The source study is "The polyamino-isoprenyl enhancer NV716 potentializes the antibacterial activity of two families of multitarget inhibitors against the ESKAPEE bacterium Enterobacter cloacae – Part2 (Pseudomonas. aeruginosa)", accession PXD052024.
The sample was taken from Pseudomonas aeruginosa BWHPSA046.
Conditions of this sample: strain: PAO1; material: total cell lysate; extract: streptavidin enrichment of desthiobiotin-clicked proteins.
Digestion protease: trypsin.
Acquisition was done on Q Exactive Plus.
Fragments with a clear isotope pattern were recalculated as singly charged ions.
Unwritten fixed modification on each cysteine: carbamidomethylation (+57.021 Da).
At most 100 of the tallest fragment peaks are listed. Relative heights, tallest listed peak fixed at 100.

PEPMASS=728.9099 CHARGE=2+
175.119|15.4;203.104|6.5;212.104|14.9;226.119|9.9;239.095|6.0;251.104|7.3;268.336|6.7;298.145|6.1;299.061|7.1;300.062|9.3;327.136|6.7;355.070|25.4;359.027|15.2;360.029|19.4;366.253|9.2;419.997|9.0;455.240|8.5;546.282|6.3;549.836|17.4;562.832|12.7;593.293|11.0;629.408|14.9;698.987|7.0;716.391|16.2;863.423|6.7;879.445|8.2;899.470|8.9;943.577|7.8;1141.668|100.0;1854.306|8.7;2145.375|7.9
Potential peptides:
  DSLPTTNVGK(carb)ILR | 35%
Identified fragments:
y1: 175.12
b3-H2O: 298.15
y10-NH3++: 562.83
y5: 629.41
y8: 943.58
y10: 1141.67